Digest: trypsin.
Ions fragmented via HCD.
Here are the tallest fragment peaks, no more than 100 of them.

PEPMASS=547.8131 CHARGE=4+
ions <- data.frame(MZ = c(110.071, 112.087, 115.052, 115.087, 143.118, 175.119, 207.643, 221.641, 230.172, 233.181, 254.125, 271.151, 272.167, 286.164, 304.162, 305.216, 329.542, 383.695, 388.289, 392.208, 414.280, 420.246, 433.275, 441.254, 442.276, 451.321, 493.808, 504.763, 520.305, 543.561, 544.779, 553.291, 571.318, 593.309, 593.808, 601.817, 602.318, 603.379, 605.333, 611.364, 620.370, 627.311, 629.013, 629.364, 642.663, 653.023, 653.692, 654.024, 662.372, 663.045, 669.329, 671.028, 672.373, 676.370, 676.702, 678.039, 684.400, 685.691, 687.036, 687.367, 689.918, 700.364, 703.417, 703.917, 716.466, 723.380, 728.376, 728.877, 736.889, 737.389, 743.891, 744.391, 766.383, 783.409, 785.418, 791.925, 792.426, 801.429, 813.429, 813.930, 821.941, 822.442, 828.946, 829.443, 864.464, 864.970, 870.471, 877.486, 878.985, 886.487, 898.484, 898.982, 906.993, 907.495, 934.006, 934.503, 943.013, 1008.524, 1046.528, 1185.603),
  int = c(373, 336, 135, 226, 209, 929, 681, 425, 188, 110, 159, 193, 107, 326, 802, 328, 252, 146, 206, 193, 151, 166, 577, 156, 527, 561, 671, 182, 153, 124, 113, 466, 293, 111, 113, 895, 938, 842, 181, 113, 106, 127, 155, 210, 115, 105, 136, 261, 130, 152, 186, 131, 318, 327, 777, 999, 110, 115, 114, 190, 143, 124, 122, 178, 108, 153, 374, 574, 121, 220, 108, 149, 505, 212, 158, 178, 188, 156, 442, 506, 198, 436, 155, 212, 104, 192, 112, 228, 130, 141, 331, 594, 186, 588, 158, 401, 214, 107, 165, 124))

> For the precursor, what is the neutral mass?
Neutral mass: 2187.223 Da; formula: (m/z − 1.00728) × 4.

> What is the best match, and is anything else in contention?
- [+304.2071]-AGLGLGGRPPPQPPREER, 99%

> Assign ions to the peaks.
175.119: y1 | 304.162: y2 | 783.409: y6 | 392.208: y6 2+ | 1008.524: y8 | 504.763: y8 2+ | 553.291: y9 2+ | 601.817: y10 2+ | 736.889: y13 2+ | 821.941: y15 2+ | 906.993: y17 2+ | 433.275: b2 | 603.379: b4 | 716.466: b5 | 493.808: b8 2+ | 703.417: b12 2+ | 669.329: y5-NH3 | 766.383: y6-NH3 | 383.695: y6-NH3 2+ | 544.779: y9-NH3 2+ | 1185.603: y10-NH3 | 593.309: y10-NH3 2+ | 728.376: y13-NH3 2+ | 813.429: y15-NH3 2+ | 898.484: y17-NH3 2+ | 543.561: prec-NH3 4+ | 271.151: int. GGR | 112.087: R-NH3 immonium | 305.216: cleaved tag | 593.808: y10-NH3 2+ iso1 | 602.318: y10 2+ iso1 | 703.917: b12 2+ iso1 | 728.877: y13-NH3 2+ iso1 | 813.930: y15-NH3 2+ iso1 | 898.982: y17-NH3 2+ iso1

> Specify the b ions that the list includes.
b2, b4, b5, b8 and b12.

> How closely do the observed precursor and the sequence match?
The expected m/z is 547.8122, making the error +1.6 ppm.

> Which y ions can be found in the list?
y1, y2, y6, y8, y9, y10, y13, y15 and y17.

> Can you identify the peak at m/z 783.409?
m/z 783.409 represents y6, namely the last 6 residues (PPREER), charge 1+.